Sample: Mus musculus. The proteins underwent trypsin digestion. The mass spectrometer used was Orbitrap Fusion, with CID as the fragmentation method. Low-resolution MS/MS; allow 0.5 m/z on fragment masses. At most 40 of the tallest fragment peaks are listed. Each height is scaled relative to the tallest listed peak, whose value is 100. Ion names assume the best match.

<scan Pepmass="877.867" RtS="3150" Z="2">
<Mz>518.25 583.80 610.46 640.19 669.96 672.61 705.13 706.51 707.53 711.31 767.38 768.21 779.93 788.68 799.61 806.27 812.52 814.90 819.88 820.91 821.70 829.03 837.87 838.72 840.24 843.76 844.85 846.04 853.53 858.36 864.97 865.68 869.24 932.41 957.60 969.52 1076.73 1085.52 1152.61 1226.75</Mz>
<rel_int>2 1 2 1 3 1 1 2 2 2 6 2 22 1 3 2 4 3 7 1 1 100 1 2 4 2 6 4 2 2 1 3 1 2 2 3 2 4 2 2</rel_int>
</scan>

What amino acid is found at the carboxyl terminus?
It is lysine (K).

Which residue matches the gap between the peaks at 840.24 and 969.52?
The difference is 129.28, which corresponds to glutamate (E), residue mass 129.04.

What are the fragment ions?
829.03 is precursor-H3PO4^2, 840.24 is b5, 969.52 is b6

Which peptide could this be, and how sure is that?
[+229.1629]-S[+79.9663]DQAEEGGS[+79.9663]EK[+229.1629]
Estimated confidence: 0.99
Lower-ranked matches: nothing close

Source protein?
Neurofilament medium polypeptide (Nefm, P08553), residues 537 to 547.

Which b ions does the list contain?
b5 and b6.

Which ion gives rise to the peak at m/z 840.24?
m/z 840.24 is labelled b5, which refers to the first 5 residues (SDQAE), charge 1+.